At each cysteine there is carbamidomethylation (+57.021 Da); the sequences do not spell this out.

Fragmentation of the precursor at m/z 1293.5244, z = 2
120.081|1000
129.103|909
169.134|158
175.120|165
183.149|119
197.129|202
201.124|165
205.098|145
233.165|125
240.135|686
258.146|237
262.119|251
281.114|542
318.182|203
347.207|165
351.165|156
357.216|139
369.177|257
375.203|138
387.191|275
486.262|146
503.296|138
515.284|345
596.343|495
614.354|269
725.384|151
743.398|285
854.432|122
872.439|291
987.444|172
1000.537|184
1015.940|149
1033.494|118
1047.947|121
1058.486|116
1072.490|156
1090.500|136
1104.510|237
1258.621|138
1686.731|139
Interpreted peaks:
120.081 imm(F)
205.098 internal GF
240.135 b_2-H2O+
258.146 b_2+
262.119 internal GFG
281.114 y_2+
318.182 internal FGL
357.216 internal EKV
369.177 b_3-H2O+
375.203 internal GFGL
387.191 b_3+
486.262 internal EEKV
515.284 b_4+
596.343 b_5-H2O+
614.354 b_5+
725.384 b_6-H2O+
743.398 b_6+
854.432 b_7-H2O+
872.439 b_7+
1000.537 b_8+
1047.947 b_18-H3PO4++
1258.621 b_10+
1686.731 b_14-H3PO4+
Assignment: KEEKVEEKEES(+79.97)DEDM(+15.99)GFGLFD (99%)
Modifications: phosphorylation on S11 and oxidation on M15; Chemical formula: C106H161N24O47PS; Monoisotopic mass: 2585.0404 Da; Share of listed intensity explained: 66%; Bond coverage: 9 of 20; Order taken from the database: K1-E2, S11-L19, F20-D21

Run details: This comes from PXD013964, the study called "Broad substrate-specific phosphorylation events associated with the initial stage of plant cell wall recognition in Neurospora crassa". Organism(s): Neurospora crassa. Sample conditions: strain: FGSC 2489; genotype: wild type; medium: Vogel's salts, pre-grown on 2% sucrose; treatment: D-xylose; dose: 2 mM; time: 2 minute; extract: IMAC phosphopeptide enrichment. MS/MS acquired on Q Exactive.